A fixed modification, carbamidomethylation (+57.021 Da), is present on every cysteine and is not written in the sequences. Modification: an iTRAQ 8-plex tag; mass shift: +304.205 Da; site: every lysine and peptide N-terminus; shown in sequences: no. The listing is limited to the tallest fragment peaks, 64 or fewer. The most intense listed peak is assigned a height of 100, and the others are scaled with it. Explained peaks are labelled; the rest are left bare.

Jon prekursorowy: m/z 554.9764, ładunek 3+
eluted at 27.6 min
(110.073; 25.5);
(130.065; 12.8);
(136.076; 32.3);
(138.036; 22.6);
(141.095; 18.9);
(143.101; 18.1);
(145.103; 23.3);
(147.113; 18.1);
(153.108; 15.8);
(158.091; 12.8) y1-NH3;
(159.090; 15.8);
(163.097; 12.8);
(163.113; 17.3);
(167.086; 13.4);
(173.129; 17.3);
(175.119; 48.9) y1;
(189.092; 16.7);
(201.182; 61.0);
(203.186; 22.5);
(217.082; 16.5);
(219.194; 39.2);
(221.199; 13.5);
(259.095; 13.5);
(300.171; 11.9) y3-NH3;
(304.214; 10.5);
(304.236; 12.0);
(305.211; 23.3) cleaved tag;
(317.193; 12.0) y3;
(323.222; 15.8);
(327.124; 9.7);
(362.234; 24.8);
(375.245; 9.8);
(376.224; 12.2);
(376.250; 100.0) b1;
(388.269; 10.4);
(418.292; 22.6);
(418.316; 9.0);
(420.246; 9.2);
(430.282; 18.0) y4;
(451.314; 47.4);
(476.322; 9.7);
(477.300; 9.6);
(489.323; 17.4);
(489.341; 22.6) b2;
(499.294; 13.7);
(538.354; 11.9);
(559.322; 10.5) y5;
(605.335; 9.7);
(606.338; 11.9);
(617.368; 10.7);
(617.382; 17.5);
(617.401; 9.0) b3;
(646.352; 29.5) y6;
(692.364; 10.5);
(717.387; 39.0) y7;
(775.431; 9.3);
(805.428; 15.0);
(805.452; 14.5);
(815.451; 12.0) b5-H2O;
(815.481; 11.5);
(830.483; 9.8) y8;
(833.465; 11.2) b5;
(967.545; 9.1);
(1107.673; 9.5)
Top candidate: ALQESLASELAAR
Posterior probability: 0.99
Mods: only the fixed ones
Elemental formula: C64[13C]7H123N20[15N]O24
Mass error: -10.9 ppm
Intensity explained: 31%
Backbone bonds with an ion: 10 of 12
Measured neutral mass: 1661.907 Da
Order not fixed by the main ion series: E4-S5

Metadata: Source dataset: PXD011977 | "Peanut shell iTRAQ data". Sample from Arachis hypogaea. Conditions of this sample: run type: fraction series; material: shell; extract: high-pH reversed-phase peptide fraction; itraq channels: mixed treatment conditions. The peptides come from proteins digested with trypsin. The measurements were made on TripleTOF 5600.